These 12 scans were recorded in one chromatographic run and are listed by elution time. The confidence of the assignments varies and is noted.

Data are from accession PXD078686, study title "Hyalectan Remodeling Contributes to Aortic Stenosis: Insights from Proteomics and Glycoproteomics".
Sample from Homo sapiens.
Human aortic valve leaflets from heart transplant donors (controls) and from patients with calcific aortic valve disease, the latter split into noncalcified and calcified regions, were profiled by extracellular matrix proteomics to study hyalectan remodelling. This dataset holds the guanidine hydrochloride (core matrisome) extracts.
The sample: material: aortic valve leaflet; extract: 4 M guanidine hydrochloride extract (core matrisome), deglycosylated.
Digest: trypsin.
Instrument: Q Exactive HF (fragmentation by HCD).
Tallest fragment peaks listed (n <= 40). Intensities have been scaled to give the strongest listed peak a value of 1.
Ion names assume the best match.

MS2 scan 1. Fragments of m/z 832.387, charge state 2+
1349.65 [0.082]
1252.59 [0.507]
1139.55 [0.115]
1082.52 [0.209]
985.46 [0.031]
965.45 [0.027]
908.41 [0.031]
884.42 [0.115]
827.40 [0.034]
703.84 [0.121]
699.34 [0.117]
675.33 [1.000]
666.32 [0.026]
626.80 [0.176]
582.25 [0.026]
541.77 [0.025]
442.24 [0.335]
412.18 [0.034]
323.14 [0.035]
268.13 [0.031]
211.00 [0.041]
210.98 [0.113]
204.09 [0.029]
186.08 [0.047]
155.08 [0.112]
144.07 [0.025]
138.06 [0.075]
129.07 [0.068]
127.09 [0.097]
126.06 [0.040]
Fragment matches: 442.24 [y4]; 699.34 [y7]; 827.40 [y8]; 884.42 [y9]; 985.46 [y10]; 1082.52 [y11]; 541.77 [y11++]; 1139.55 [y12]; 1252.59 [y13]; 626.80 [y13++]; 1349.65 [y14]; 675.33 [y14++]; 703.84 [y15++]; 129.07 [b2]; 412.18 [b5]; 582.25 [b7]; 666.32 [y14-H2O++]; 127.09 [int(GP-CO)]; 155.08 [int(GP)]; 268.13 [int(GPP(ox))]
Suggested sequence: GAEGPP(ox)GPTGQAGEP(ox)GPR
Confidence in the match: moderate

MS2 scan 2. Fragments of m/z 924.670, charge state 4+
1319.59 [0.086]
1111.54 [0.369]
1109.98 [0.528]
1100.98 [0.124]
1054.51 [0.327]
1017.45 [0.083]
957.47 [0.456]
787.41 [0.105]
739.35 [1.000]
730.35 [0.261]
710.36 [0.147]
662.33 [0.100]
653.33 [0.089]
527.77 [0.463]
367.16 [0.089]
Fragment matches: 787.41 [y8]; 957.47 [y10]; 1054.51 [y11]; 527.77 [y11++]; 1111.54 [y12]; 662.33 [y14++]; 739.35 [y16++]; 653.33 [b7]; 710.36 [b8]; 1319.59 [b15]; 1017.45 [b22++]; 1109.98 [b24++]; 730.35 [y16-H2O++]; 1100.98 [b24-H2O++]; 367.16 [int(PGPD)]
Suggested sequence: VGDRGPAGPP(ox)GGP(ox)GDKGDP(ox)GEDGQPGPDGPP(ox)GPAGTTGQR
Confidence in the match: very weak

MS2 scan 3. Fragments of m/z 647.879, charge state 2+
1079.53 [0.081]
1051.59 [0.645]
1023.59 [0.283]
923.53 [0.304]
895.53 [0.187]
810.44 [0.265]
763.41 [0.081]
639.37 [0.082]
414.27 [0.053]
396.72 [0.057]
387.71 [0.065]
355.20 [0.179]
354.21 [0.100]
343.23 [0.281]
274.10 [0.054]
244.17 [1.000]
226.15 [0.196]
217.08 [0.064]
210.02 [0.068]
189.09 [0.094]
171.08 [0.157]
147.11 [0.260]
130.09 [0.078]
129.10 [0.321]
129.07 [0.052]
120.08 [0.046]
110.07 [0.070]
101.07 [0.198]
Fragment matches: 147.11 [y1]; 244.17 [y2]; 226.15 [b2]; 129.10 [y1-H2O]; 130.09 [y1-NH3]; 387.71 [y8-NH3++]; 120.08 [imm. F]
Suggested sequence: KPKFGFGAKSPK via the M+3 peak
Confidence in the match: weak
Could also be: ELGRPKELQPK (very weak); RPASPISTIQPK (very weak)
Different peptides fit this precursor.

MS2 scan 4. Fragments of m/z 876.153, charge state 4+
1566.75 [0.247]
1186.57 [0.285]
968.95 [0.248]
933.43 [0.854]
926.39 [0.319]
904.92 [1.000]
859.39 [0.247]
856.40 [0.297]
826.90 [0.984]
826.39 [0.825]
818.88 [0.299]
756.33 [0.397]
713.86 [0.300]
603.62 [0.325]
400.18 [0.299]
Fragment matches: 1186.57 [y13]; 856.40 [y19++]; 904.92 [y20++]; 603.62 [y20+++]; 933.43 [y21++]; 968.95 [y22++]; 859.39 [y29+++]; 756.33 [b8]; 926.39 [b10]; 818.88 [b18++]; 400.18 [y9-H2O++]
Suggested sequence: GAP(ox)GDRGEP(ox)GPP(ox)GPAGFAGPPGADGQP(ox)GAKGEP(ox)GDAGAK
Confidence in the match: very weak

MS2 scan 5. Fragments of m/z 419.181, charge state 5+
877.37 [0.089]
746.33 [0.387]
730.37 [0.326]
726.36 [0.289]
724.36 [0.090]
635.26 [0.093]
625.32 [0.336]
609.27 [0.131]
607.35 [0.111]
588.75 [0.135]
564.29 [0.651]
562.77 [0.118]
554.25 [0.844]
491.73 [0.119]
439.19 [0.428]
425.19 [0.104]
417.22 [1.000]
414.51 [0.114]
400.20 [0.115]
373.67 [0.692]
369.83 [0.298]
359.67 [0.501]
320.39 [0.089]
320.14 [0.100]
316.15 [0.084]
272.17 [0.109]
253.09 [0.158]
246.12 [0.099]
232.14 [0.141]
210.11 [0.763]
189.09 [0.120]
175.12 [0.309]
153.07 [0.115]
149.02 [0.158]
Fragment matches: 175.12 [y1]; 232.14 [y2]; 417.22 [y4]; 564.29 [y5]; 609.27 [b5]; 746.33 [b6]; 373.67 [b6++]; 877.37 [b7]; 439.19 [b7++]
Suggested sequence: RHEEGHMLN(deam)C(cam)TC(cam)FGQGR via the M+2 peak
Confidence in the match: strong
Molecular formula: C83H128N30O28S3; Explained intensity: 42%

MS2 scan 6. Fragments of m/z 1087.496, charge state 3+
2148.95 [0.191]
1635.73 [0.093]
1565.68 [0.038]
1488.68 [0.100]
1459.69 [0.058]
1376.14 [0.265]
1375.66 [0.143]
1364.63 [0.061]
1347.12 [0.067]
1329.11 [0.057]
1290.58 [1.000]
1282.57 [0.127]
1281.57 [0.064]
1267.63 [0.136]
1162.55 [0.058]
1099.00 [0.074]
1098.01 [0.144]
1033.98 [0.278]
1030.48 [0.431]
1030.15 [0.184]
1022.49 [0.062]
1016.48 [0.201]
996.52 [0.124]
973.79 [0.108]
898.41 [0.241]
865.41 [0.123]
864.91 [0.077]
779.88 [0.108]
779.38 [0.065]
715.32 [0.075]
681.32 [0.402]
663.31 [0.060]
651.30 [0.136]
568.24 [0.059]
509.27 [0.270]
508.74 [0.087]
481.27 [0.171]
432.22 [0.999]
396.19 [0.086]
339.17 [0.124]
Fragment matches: 432.22 [y4]; 1016.48 [y10]; 508.74 [y10++]; 651.30 [y13++]; 715.32 [y15++]; 898.41 [y19++]; 1033.98 [y22++]; 1098.01 [y24++]; 1290.58 [y28++]; 1347.12 [y29++]; 1375.66 [y30++]; 1459.69 [y32++]; 1030.15 [y34+++]; 568.24 [b7]; 681.32 [b8]; 1364.63 [b16]; 1635.73 [b19]; 1329.11 [b30++]; 1281.57 [y28-H2O++]; 663.31 [b8-H2O]; 339.17 [int(P(ox)GPA)]; 396.19 [int(P(ox)GPAG)]; 509.27 [int(P(ox)GPAGL)]; 1030.48 [y34+++ isotope]
Suggested sequence: GDP(ox)GPAGLP(ox)GSQGAP(ox)GTP(ox)GPVGAP(ox)GDAGQRGDP(ox)GSR
Confidence in the match: very weak

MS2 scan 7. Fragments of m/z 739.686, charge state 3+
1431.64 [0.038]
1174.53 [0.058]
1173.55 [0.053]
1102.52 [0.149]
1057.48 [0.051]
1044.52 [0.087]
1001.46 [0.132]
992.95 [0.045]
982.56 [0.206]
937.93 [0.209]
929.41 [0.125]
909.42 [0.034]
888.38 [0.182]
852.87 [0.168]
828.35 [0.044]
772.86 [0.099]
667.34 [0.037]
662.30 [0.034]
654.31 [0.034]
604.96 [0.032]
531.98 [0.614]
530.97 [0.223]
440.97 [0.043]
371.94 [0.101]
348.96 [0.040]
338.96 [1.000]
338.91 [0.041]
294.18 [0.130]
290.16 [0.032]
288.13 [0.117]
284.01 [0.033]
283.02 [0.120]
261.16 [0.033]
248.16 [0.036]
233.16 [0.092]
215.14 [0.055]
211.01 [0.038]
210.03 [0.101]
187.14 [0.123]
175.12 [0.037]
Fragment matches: 294.18 [y2]; 828.35 [y7]; 929.41 [y8]; 1057.48 [y9]; 215.14 [b2]; 772.86 [b14-NH3++]; 852.87 [b15-NH3++]; 888.38 [b16-NH3++]; 187.14 [a2]
Suggested sequence: LTQGIC(cam)LEQN(deam)KTSSC(cam)AEFK via the M+2 peak
Confidence in the match: weak
Could also be: LTQGIC(cam)LEQ(deam)NKTSSC(cam)AEFK via the M+2 peak (very weak); LTQ(deam)GIC(cam)LEQNKTSSC(cam)AEFK via the M+2 peak (very weak); LTQGIC(cam)LEQNKTSSC(cam)AEFK via the M+3 peak (very weak)
Either deamidation, or the instrument picked a heavier isotope.

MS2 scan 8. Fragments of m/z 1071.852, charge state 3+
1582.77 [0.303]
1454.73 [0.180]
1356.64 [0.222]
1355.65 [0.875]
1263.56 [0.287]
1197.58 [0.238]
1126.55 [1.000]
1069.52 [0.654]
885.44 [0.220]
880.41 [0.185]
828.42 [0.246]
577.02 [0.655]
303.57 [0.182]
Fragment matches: 828.42 [y8]; 885.44 [y9]; 1069.52 [y11]; 1126.55 [y12]; 1197.58 [y13]; 1355.65 [y15]; 1454.73 [y16]; 1582.77 [y18]; 1263.56 [b14]; 880.41 [b20++]
Suggested sequence: GPSGPP(ox)GPDGNKGEP(ox)GVVGAVGTAGPSGPSGLP(ox)GER
Confidence in the match: very weak

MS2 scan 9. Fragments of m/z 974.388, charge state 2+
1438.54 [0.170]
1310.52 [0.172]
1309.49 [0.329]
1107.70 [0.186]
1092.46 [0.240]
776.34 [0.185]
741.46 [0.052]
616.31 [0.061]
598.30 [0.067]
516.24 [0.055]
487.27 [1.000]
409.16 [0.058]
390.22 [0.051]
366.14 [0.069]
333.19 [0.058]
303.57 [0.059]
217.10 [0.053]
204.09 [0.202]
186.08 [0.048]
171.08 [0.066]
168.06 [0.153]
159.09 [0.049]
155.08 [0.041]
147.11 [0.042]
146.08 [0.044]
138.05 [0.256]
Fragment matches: 147.11 [y1]; 333.19 [y2]; 390.22 [y3]; 487.27 [y4]; 616.31 [y5]; 776.34 [y6]; 1092.46 [y9]; 1309.49 [y11]; 1438.54 [y12]; 598.30 [y5-H2O]; 155.08 [int(PG)]; 159.09 [imm. W]
Suggested sequence: GNFSTEGC(cam)GC(cam)VC(cam)EPGWK via the M+3 peak
Confidence in the match: moderate
Could also be: GN(deam)FSTEGC(cam)GC(cam)VC(cam)EPGWK via the M+2 peak (very weak)
Either deamidation, or the instrument picked a heavier isotope.

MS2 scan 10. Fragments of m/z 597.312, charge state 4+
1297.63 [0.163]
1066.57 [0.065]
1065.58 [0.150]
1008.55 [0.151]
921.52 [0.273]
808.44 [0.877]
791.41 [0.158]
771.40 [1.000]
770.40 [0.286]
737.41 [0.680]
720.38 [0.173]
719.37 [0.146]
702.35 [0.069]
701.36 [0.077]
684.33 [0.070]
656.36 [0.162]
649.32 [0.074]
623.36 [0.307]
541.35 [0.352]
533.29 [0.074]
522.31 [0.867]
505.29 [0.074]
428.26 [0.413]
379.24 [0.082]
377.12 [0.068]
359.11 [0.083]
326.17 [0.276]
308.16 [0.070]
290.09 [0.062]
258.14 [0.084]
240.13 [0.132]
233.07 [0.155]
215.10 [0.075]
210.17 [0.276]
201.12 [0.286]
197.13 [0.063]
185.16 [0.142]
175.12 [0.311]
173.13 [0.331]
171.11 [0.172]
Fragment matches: 175.12 [y1]; 522.31 [y4]; 623.36 [y5]; 737.41 [y6]; 808.44 [y7]; 921.52 [y8]; 1008.55 [y9]; 1065.58 [y10]; 533.29 [y10++]; 171.11 [b2]; 719.37 [b7]; 505.29 [y4-NH3]; 720.38 [y6-NH3]; 791.41 [y7-NH3]; 701.36 [b7-H2O]; 702.35 [b7-NH3]; 173.13 [int(LS-CO)]; 201.12 [int(LS)]; 215.10 [int(VD)]; 240.13 [int(GLS-H2O)]; 258.14 [int(GLS)]
Suggested sequence: LGLSFNSISAVDN(deam)GSLANTPHLR via the M+2 peak
Confidence in the match: strong
Molecular formula: C103H166N30O35; Explained intensity: 59%

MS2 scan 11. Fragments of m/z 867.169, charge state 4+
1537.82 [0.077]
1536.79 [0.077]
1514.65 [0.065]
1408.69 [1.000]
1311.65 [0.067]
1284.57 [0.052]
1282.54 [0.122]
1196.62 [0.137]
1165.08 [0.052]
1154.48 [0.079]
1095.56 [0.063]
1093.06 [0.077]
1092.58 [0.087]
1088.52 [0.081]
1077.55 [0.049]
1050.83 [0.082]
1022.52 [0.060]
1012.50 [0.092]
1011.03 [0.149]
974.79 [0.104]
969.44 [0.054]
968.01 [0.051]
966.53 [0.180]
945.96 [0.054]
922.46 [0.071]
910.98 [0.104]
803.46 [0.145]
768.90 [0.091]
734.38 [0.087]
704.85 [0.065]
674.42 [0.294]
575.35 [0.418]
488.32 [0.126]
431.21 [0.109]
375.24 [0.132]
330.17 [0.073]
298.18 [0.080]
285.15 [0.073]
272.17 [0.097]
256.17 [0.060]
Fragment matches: 375.24 [y3]; 488.32 [y4]; 575.35 [y5]; 674.42 [y6]; 803.46 [y7]; 966.53 [y8]; 1095.56 [y9]; 1196.62 [y10]; 1311.65 [y11]; 1408.69 [y12]; 704.85 [y12++]; 1536.79 [y13]; 768.90 [y13++]; 910.98 [y16++]; 1011.03 [y18++]; 974.79 [y25+++]; 1012.50 [y26+++]; 1050.83 [y27+++]; 1088.52 [y28+++]; 431.21 [b4]; 1154.48 [b10]; 1282.54 [b11]; 1077.55 [y9-H2O]; 298.18 [b3-H2O]; 285.15 [int(IGN)]; 330.17 [int(TID)]
Suggested sequence: TTIDLTEDENQYSIGNLKPDTEYEVSLISR with a sodium ion in place of a proton (+21.982 Da); the site is not settled
Confidence in the match: strong

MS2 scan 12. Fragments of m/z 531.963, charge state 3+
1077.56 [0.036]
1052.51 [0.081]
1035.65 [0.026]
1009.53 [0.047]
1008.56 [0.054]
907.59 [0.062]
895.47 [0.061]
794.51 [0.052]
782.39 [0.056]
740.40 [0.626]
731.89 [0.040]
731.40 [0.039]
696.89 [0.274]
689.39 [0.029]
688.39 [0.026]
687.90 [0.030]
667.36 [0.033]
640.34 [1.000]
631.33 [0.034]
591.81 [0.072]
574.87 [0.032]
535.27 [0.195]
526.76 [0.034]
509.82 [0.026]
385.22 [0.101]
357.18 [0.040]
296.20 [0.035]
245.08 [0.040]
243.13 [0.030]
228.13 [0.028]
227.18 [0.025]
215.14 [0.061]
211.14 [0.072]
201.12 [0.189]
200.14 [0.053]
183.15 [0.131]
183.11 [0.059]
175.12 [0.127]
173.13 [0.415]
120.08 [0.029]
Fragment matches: 175.12 [y1]; 895.47 [y7]; 696.89 [y11++]; 740.40 [y12++]; 201.12 [b2]; 731.40 [y12-H2O++]; 731.89 [y12-NH3++]; 183.11 [b2-H2O]; 173.13 [a2]; 215.14 [int(EI-CO)]; 243.13 [int(EI)]; 385.22 [int(VRE)]; 120.08 [imm. F]
Suggested sequence: LSEIVREFKTTNR via the M+1 peak
Confidence in the match: weak